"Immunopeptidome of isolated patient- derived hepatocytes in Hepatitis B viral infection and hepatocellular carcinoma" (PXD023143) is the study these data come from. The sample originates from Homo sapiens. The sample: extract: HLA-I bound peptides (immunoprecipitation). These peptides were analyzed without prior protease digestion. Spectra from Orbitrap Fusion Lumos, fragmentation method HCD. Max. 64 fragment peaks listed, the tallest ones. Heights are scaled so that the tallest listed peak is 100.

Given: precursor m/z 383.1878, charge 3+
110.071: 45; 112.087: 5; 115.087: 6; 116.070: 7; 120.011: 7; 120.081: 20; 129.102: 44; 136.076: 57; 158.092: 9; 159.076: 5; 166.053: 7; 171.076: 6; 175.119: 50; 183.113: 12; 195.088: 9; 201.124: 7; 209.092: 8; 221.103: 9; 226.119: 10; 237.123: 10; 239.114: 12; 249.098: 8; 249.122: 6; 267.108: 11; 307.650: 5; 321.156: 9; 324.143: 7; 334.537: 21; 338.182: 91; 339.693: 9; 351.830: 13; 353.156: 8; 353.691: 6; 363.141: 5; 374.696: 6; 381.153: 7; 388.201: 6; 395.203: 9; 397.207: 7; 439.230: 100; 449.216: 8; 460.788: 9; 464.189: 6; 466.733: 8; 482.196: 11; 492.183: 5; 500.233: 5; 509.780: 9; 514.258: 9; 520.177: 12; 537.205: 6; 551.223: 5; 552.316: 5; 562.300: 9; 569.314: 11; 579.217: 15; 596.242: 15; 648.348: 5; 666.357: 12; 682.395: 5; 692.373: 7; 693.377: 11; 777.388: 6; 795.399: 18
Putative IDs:
- NTHENLTYR: 99%
Intensity explained: 59% | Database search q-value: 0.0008 | Source protein: Plectin (PLEC, Q15149) | Position in protein: 3653-3661 | Observed mass: 1146.542 Da | Residues whose order the peaks leave open: N1-T2
Identified fragments: 110.071 (imm. H); 112.087 (imm. R-NH3); 136.076 (imm. Y); 158.092 (y1-NH3); 175.119 (y1); 221.103 (internal TH-H2O); 239.114 (internal TH); 249.098 (internal HE-H2O); 267.108 (internal HE); 321.156 (y2-NH3); 338.182 (y2); 353.156 (b3); 363.141 (internal HEN-H2O); 381.153 (internal HEN); 439.230 (y3); 464.189 (b4-H2O); 466.733 (y7^2); 482.196 (b4); 552.316 (y4); 579.217 (b5-NH3); 596.242 (b5); 648.348 (y5-H2O); 666.357 (y5); 777.388 (y6-H2O); 795.399 (y6)